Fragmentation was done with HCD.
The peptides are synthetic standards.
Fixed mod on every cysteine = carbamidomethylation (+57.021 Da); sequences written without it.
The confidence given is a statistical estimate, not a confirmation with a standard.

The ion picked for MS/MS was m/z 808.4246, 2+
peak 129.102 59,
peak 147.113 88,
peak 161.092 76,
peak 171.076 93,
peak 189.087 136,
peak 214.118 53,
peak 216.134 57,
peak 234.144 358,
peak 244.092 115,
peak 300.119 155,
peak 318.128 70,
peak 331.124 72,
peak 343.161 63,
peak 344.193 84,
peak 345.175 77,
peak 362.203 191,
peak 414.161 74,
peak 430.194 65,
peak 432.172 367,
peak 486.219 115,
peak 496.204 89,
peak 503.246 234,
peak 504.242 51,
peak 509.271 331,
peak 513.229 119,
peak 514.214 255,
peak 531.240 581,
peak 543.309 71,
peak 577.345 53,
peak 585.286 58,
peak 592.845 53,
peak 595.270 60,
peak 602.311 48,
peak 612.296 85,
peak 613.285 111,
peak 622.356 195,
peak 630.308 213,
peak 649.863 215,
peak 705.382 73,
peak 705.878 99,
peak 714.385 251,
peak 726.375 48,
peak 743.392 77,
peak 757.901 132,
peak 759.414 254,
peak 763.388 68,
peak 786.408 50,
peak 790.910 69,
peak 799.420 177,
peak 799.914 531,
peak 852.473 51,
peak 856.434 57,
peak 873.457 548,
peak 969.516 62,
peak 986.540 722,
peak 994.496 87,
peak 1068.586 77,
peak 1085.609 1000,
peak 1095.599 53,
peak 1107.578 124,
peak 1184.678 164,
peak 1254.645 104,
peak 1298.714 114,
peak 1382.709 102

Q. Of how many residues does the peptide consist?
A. It has 14 residues.

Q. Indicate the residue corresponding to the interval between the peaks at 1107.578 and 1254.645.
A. A residue mass of 147.068, that of phenylalanine (F), matches the observed gap of 147.067.

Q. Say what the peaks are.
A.
* 129.10 = y1-H2O
* 147.11 = y1
* 161.09 = a2
* 171.08 = b2-H2O
* 189.09 = b2
* 214.12 = NV internal
* 216.13 = y2-H2O
* 234.14 = y2
* 244.09 = EN internal
* 300.12 = b3-H2O
* 318.13 = b3
* 331.12 = SEN internal
* 343.16 = ENV internal
* 344.19 = y3-H2O
* 345.18 = y3-NH3
* 362.20 = y3
* 414.16 = b4-H2O
* 430.19 = SENV internal
* 432.17 = b4
* 503.25 = a5
* 509.27 = y4
* 513.23 = b5-H2O
* 514.21 = b5-NH3
* 531.24 = b5
* 543.31 = y9²⁺
* 592.85 = y10²⁺
* 602.31 = a6
* 612.30 = b6-H2O
* 613.29 = b6-NH3
* 622.36 = y5
* 630.31 = b6
* 649.86 = y11²⁺
* 705.38 = y12-H2O²⁺
* 705.88 = y12-NH3²⁺
* 714.39 = y12²⁺
* 743.39 = b7
* 757.90 = y13²⁺
* 759.41 = y6
* 799.42 = precursor-H2O²⁺
* 799.91 = precursor-NH3²⁺
* 856.43 = y7-NH3
* 873.46 = y7
* 969.52 = y8-NH3
* 986.54 = y8
* 994.50 = b9
* 1068.59 = y9-NH3
* 1085.61 = y9
* 1107.58 = b10
* 1184.68 = y10
* 1254.65 = b11
* 1298.71 = y11
* 1382.71 = b12

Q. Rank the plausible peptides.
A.
* TSENVVINHLFQSK | 0.99

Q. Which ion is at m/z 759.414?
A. m/z 759.414 corresponds to y6, i.e. the last 6 residues (HLFQSK), charge 1+.

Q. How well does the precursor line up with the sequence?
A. Compared with the calculated m/z (808.4256), the error amounts to -1.2 ppm.

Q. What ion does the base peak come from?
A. The peak at m/z 1085.609 is assigned to y9, which represents the last 9 residues (VINHLFQSK), charge 1+.

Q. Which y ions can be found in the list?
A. y1, y2, y3, y4, y5, y6, y7, y8, y9, y10, y11, y12 and y13.